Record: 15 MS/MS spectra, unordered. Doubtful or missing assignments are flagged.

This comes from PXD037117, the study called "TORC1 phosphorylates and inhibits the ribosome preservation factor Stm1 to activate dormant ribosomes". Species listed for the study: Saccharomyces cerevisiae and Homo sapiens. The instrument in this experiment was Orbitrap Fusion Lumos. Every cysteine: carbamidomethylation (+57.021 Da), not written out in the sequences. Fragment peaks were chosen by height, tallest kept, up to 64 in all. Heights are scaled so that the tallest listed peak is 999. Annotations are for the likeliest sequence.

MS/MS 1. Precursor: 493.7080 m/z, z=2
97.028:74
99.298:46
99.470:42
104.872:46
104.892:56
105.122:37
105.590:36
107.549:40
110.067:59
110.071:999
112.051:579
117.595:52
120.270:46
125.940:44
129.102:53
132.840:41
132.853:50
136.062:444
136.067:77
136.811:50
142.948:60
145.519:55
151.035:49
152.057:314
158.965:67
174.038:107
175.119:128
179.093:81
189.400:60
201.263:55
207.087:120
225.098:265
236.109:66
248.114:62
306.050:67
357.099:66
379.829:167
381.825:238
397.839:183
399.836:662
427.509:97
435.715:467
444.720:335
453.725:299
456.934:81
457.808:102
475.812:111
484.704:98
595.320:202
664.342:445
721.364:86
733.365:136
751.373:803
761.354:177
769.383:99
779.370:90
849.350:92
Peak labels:
175.119	y1
595.320	y5
849.350	y7
225.098	b2
664.342	y6-H3PO4
751.373	y7-H3PO4
207.087	b2-H2O
444.720	prec-H3PO4++
484.704	prec-H2O++
110.071	imm(H)
Proposed peptides:
- HSS[Phospho]TFTAR	fairly confident, 95%
Modified residues: phosphorylation on S3; Precursor error: -0.4 ppm; Measured neutral mass: 985.401 Da

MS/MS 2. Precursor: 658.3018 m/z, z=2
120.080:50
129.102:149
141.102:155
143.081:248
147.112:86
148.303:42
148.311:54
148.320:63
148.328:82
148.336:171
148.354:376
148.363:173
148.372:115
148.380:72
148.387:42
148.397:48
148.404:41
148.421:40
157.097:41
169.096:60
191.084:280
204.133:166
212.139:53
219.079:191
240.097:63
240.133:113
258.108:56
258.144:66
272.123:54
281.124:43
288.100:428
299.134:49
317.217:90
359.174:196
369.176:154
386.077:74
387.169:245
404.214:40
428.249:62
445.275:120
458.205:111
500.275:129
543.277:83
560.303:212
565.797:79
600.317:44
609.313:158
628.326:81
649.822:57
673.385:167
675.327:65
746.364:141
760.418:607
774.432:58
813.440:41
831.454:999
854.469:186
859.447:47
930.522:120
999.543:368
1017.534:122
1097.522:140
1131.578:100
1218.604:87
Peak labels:
147.112	y1
204.133	y2
317.217	y3
445.275	y4
560.303	y5
673.385	y6
760.418	y7
831.454	y8
930.522	y9
1097.522	y10
219.079	b2
386.077	b3
129.102	y1-H2O
428.249	y4-NH3
543.277	y5-NH3
813.440	y8-H2O
999.543	y10-H3PO4
500.275	y10-H3PO4++
565.797	y11-H3PO4++
288.100	b3-H3PO4
387.169	b4-H3PO4
458.205	b5-H3PO4
191.084	a2
609.313	prec-H3PO4++
240.133	int. VAS-H2O
258.144	int. VAS
Proposed peptides:
- SMS[Phospho]VASLDQLGK	confident, 99%
Modified residues: phosphorylation on S3; Precursor error: -0.0 ppm; Measured neutral mass: 1314.589 Da

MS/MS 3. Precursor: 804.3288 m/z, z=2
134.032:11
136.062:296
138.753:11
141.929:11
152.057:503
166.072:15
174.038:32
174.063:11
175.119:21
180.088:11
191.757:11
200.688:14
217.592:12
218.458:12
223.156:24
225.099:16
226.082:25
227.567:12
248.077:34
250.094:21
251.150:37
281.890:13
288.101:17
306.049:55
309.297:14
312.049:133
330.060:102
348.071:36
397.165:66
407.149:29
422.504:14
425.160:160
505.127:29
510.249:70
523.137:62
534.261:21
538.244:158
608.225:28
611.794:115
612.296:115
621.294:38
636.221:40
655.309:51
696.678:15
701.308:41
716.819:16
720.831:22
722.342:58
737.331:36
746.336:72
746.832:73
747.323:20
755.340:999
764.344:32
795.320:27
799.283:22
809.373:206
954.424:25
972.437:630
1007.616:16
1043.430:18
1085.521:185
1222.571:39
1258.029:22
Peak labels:
175.119	y1
534.261	y5
621.294	y6
722.342	y7
809.373	y8
972.437	y9
1085.521	y10
1222.571	y11
611.794	y11++
655.309	y12++
720.831	y13++
523.137	b4
636.221	b5
799.283	b6
954.424	y9-H2O
288.101	b3-H3PO4
425.160	b4-H3PO4
505.127	b4-H2O
538.244	b5-H3PO4
701.308	b6-H3PO4
608.225	a5
755.340	prec-H3PO4++
795.320	prec-H2O++
223.156	int. HI-CO
225.099	int. SH
251.150	int. HI
612.296	y11++ iso1
Proposed peptides:
- S[Phospho]MSHIYSTSNSASR	confident, 99%
Modified residues: phosphorylation on S1; Precursor error: -1.0 ppm; Measured neutral mass: 1606.643 Da

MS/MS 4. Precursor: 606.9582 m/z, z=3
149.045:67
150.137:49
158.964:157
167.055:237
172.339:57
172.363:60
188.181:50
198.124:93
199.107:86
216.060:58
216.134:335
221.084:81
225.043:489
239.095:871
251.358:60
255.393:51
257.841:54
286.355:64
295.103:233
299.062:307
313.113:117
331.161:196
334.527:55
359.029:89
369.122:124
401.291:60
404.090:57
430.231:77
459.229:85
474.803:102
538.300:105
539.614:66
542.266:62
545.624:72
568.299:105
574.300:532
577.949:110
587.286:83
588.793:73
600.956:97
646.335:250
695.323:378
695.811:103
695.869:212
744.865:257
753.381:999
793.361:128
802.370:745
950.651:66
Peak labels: -
Proposed peptides: no peptide assigned
Measured neutral mass: 1817.853 Da

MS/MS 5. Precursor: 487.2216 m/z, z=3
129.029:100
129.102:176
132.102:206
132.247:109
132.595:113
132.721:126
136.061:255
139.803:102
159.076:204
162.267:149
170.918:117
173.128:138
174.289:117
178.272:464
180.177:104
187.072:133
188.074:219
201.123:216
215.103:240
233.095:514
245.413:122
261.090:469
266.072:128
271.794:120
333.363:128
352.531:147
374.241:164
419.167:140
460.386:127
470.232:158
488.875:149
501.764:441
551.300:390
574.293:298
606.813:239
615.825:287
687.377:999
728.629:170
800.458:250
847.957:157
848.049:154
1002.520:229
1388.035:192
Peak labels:
261.090	b2
129.102	y1-H2O
574.293	y5-H3PO4
687.377	y6-H3PO4
800.458	y7-H3PO4
1002.520	y9-H3PO4
501.764	y9-H3PO4++
551.300	y10-H3PO4++
615.825	y11-H3PO4++
233.095	a2
173.128	int. SI-CO
201.123	int. SI
215.103	int. VD
Proposed peptides:
- MEVDSILS[Phospho]SDRK	tentative, 55%
- MEVDSILSS[Phospho]DRK	tentative, 40%
Localization is not certain.
Measured neutral mass: 1458.643 Da

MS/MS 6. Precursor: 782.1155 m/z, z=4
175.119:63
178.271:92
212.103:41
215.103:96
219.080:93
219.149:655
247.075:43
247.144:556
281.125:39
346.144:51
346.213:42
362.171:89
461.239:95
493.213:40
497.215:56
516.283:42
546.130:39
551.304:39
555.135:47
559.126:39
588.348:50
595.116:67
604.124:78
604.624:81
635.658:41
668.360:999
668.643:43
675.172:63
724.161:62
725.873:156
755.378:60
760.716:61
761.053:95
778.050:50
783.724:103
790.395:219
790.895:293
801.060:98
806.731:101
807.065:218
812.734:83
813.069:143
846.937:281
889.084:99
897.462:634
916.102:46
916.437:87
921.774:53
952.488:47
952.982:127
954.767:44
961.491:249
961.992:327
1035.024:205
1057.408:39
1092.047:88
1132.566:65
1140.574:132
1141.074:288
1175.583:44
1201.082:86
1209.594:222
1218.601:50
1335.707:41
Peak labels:
175.119	y1
588.348	y5
551.304	y9++
1335.707	y11
668.360	y11++
725.873	y12++
790.395	y13++
846.937	y14++
897.462	y15++
961.491	y16++
1035.024	y17++
1092.047	y18++
1140.574	y19++
760.716	y19+++
247.144	b2
346.213	b3
461.239	b4
1057.408	b9
952.488	y16-H2O++
952.982	y16-NH3++
1218.601	y21-H3PO4++
219.149	a2
212.103	int. PN
215.103	int. VD
219.080	int. MS
247.075	int. DM
346.144	int. VDM
362.171	int. FVD
493.213	int. FVDM
761.053	y19+++ iso1
790.895	y13++ iso1
961.992	y16++ iso1
1141.074	y19++ iso1
Proposed peptides:
- VFVDMSS[Phospho]PNFQTLEDPHRDEIINSVR	leaning, 75%
- VFVDMS[Phospho]SPNFQTLEDPHRDEIINSVR	doubtful, 25%
Localization is not certain.
Measured neutral mass: 3124.433 Da

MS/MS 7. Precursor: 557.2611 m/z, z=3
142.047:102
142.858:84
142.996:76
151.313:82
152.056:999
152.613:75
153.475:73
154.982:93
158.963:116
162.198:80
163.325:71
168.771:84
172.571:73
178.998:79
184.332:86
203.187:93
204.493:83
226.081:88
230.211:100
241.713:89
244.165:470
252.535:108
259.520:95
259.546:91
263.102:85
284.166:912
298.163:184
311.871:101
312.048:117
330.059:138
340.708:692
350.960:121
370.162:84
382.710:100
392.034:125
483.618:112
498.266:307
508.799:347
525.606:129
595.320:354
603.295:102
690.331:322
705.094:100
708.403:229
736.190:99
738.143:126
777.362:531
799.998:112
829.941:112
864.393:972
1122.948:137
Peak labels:
244.165	y2
603.295	y5
690.331	y6
777.362	y7
864.393	y8
498.266	b5-H3PO4
595.320	b6-H3PO4
298.163	b6-H3PO4++
708.403	b7-H3PO4
Proposed peptides:
- KQTAS[Phospho]PLSSSTEEPK	fairly confident, 90%
- KQT[Phospho]ASPLSSSTEEPK	doubtful, 5%
Localization is not certain.
Modified residues: phosphorylation on S5; Precursor error: +0.4 ppm; Measured neutral mass: 1668.761 Da

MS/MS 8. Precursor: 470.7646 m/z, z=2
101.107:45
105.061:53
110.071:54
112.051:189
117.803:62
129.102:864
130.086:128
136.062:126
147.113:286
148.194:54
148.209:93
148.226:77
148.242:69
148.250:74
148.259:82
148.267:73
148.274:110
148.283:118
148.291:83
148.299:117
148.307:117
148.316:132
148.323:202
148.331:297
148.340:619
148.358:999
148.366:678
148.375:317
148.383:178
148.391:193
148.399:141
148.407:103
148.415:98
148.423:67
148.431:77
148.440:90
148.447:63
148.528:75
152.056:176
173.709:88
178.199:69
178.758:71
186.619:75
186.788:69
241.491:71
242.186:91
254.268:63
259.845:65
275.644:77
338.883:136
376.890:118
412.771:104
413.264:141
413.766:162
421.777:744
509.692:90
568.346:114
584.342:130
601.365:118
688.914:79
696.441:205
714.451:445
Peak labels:
147.113	y1
242.186	b2
129.102	y1-H2O
130.086	y1-NH3
601.365	y6-H3PO4
714.451	y7-H3PO4
568.346	b6-H3PO4
696.441	b7-H3PO4
101.107	a1
421.777	prec-H3PO4++
Proposed peptides:
- KIS[Phospho]GSIKK	leaning, 80%
- KISGS[Phospho]IKK	doubtful, 20%
Localization is not certain.
Measured neutral mass: 939.515 Da

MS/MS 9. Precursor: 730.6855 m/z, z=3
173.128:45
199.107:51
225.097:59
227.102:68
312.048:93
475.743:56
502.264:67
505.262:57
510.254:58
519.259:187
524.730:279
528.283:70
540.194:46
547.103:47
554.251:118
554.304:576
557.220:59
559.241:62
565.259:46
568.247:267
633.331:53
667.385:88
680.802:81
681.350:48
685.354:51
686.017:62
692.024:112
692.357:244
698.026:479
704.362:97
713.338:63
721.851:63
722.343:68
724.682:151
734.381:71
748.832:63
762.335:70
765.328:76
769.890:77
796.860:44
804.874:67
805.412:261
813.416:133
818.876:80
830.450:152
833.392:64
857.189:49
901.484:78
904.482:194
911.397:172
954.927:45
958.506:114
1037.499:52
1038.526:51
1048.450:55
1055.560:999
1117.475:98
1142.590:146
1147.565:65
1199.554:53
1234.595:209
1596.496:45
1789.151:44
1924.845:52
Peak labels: -
Proposed peptides: no peptide assigned
Measured neutral mass: 2189.035 Da

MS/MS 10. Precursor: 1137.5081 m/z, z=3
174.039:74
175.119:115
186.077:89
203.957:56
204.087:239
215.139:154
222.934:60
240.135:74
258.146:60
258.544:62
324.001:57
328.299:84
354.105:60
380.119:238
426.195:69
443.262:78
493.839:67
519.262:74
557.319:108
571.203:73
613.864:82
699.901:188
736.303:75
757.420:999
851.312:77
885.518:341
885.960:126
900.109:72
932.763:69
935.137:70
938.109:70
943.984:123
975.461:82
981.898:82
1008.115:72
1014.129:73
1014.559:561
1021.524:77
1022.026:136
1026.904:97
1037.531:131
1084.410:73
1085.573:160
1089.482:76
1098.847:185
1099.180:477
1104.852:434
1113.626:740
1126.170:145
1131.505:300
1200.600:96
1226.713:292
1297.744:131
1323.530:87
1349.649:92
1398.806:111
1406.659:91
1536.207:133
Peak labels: -
Proposed peptides: unknown
Measured neutral mass: 3409.502 Da

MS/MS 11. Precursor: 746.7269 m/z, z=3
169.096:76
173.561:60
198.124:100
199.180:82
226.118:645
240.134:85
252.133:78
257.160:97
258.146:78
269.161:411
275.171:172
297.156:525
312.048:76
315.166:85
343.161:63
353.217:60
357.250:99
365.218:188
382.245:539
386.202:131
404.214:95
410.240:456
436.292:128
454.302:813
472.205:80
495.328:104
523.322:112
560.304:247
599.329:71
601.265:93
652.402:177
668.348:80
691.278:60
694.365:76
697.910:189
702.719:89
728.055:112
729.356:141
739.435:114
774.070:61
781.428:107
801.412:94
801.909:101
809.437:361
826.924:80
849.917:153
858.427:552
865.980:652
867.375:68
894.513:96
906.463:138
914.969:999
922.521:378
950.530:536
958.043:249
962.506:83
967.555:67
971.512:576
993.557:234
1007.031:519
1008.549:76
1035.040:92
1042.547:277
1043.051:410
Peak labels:
357.250	y3
454.302	y4
652.402	y6
739.435	y7
950.530	y9
801.412	y14++
858.427	y15++
914.969	y16++
971.512	y17++
1007.031	y18++
1042.547	y19++
226.118	b3
297.156	b4
410.240	b5
523.322	b6
1008.549	b10
436.292	y4-H2O
809.437	y15-H3PO4++
849.917	y15-NH3++
865.980	y16-H3PO4++
906.463	y16-NH3++
922.521	y17-H3PO4++
962.506	y17-H2O++
958.043	y18-H3PO4++
993.557	y19-H3PO4++
198.124	a3
269.161	a4
382.245	a5
495.328	a6
169.096	int. PA
240.134	int. PAA
353.217	int. PAAL
801.909	y14++ iso1
1043.051	y19++ iso1
Proposed peptides:
- GPAALINNTRLS[Phospho]PNSPTPPLK	fairly confident, 95%
Modified residues: phosphorylation on S12; Precursor error: +0.9 ppm; Measured neutral mass: 2237.159 Da

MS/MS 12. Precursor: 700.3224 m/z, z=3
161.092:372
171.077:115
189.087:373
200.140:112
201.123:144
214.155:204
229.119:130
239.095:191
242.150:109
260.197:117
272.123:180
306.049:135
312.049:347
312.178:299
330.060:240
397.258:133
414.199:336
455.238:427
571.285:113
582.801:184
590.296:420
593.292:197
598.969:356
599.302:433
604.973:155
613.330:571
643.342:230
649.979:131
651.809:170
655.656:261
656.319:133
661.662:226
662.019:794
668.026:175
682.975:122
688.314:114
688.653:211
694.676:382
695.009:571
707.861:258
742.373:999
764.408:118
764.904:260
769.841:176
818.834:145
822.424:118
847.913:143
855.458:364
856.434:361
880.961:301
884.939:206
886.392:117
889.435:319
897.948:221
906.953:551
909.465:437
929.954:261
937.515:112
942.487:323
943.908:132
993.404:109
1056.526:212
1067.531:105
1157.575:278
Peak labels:
260.197	y2
397.258	y3
613.330	y5
742.373	y6
855.458	y7
942.487	y8
1056.526	y9
1157.575	y10
643.342	y11++
707.861	y12++
764.408	y13++
189.087	b2
856.434	y15-H3PO4++
906.953	y16-H3PO4++
171.077	b2-H2O
272.123	b3-H2O
161.092	a2
Proposed peptides:
- STTS[Phospho]DIEKTNSLESEHLK	fairly confident, 85%
- STT[Phospho]SDIEKTNSLESEHLK	doubtful, 10%
Localization is not certain.
Modified residues: phosphorylation on S4; Precursor error: -0.6 ppm; Measured neutral mass: 2097.945 Da

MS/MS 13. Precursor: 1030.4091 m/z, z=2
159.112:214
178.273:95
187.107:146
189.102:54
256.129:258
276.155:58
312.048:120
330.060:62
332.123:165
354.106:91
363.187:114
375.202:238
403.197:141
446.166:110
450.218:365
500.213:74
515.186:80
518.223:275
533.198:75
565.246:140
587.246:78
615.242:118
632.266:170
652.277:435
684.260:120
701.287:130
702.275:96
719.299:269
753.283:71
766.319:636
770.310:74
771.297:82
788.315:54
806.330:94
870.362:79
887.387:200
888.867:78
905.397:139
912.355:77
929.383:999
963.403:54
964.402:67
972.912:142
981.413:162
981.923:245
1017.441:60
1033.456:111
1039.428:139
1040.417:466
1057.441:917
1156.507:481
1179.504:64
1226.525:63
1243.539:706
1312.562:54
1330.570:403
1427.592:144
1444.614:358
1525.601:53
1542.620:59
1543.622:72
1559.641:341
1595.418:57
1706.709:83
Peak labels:
276.155	y2
363.187	y3
450.218	y4
565.246	y5
652.277	y6
766.319	y7
929.383	y8
1057.441	y9
1156.507	y10
1243.539	y11
1330.570	y12
1444.614	y13
1559.641	y14
1706.709	y15
187.107	b2
354.106	b3
912.355	y8-NH3
1039.428	y9-H2O
1040.417	y9-NH3
1312.562	y12-H2O
1427.592	y13-NH3
1542.620	y14-NH3
256.129	b3-H3PO4
403.197	b4-H3PO4
518.223	b5-H3PO4
632.266	b6-H3PO4
719.299	b7-H3PO4
806.330	b8-H3PO4
905.397	b9-H3PO4
1033.456	b10-H3PO4
159.112	a2
981.413	prec-H3PO4++
981.923	prec-H3PO4++ iso1
1543.622	y14-NH3 iso1
Proposed peptides:
- SVS[Phospho]FDNSSVQYNSDSSEK	fairly confident, 90%
- S[Phospho]VSFDNSSVQYNSDSSEK	doubtful, 10%
Localization is not certain.
Modified residues: phosphorylation on S3; Precursor error: -0.9 ppm; Measured neutral mass: 2058.804 Da

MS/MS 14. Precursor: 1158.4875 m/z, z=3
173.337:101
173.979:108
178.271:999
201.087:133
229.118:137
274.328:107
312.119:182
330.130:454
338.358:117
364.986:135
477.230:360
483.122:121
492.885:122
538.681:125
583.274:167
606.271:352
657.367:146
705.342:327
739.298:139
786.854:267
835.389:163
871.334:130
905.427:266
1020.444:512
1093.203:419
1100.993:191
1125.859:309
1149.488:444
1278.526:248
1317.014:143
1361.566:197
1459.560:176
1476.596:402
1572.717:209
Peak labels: -
Proposed peptides: no confident match
Measured neutral mass: 3472.441 Da

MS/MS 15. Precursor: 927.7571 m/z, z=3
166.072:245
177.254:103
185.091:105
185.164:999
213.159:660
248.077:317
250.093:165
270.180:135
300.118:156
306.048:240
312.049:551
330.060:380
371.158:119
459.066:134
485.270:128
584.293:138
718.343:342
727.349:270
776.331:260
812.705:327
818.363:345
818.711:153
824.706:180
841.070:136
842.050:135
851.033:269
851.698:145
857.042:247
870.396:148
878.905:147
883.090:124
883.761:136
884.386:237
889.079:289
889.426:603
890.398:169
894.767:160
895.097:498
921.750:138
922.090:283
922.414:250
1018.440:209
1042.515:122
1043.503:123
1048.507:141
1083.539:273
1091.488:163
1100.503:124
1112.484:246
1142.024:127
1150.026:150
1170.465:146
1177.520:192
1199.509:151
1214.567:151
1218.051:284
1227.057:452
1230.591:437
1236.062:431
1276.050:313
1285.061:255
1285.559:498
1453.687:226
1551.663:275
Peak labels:
584.293	y5
1551.663	y14
776.331	y14++
1091.488	y20++
1199.509	y22++
1285.061	y24++
857.042	y24+++
213.159	b2
270.180	b3
485.270	b5
1042.515	b10
1230.591	b12
1276.050	b24++
1083.539	y10-H3PO4
1453.687	y14-H3PO4
727.349	y14-H3PO4++
1236.062	y24-H3PO4++
878.905	b18-H3PO4++
1227.057	b24-H3PO4++
185.164	a2
895.097	prec-H3PO4+++
921.750	prec-H2O+++
922.090	prec-NH3+++
185.091	int. PS
300.118	int. PSD
371.158	int. PSDA
922.414	prec-NH3+++ iso1
1043.503	b10 iso1
1285.559	y24++ iso1
Proposed peptides:
- IVGNTDAEKNSTPSDASS[Phospho]TKNTDHIV	tentative, 45%
- IVGNTDAEKNSTPSDASST[Phospho]KNTDHIV	doubtful, 25%
- IVGNTDAEKNSTPSDAS[Phospho]STKNTDHIV	doubtful, 20%
- IVGNTDAEKNSTPSDASSTKNT[Phospho]DHIV	doubtful, 5%
Localization is not certain.
Measured neutral mass: 2780.249 Da